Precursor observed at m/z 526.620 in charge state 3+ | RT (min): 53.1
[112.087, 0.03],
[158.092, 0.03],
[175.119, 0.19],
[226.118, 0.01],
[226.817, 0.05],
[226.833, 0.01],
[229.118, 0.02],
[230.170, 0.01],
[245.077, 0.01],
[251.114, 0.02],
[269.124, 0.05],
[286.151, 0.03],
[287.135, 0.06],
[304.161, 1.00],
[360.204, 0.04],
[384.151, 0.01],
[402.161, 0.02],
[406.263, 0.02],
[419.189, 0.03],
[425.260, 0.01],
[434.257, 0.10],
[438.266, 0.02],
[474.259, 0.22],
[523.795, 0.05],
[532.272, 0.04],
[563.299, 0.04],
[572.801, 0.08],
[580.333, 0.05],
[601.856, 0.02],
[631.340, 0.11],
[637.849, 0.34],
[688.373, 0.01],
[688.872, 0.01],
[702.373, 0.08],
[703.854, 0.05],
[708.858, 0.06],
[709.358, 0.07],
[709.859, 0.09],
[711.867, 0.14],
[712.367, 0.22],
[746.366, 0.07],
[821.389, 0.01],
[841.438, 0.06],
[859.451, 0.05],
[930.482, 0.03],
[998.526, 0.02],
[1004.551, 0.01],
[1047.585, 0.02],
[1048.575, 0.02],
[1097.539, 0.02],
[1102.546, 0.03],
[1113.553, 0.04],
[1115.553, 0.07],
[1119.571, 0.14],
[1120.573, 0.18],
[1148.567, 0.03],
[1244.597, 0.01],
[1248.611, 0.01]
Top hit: (+304.21)-EERLDVLDER
ID confidence: very strong, 99%
Runners-up: n/a
Formula: C60[13C]7H113N17[15N]2O24; Matched intensity: 66%; Cleavages seen: 9 of 9; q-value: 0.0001; Precursor neutral mass: 1576.838 Da
Peak assignments:
imm(R-NH3)	112.087
y_1-NH3	158.092
y_1	175.119
int LD	229.118
int DE	245.077
y_2-H2O	286.151
y_2-NH3	287.135
y_2	304.161
b_3 2+	360.204
y_3-NH3	402.161
a_1	406.263
y_3	419.189
b_1	434.257
b_5 2+	474.259
b_6 2+	523.795
y_4	532.272
b_2	563.299
y_9 2+	572.801
b_7 2+	580.333
y_5	631.340
b_8 2+	637.849
b_9 2+	702.373
y_6	746.366
y_7-H2O	841.438
y_7	859.451
b_5-NH3	930.482
y_8-NH3	998.526

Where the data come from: The proteins were cleaved with trypsin. Analysis was carried out on Orbitrap Fusion Lumos.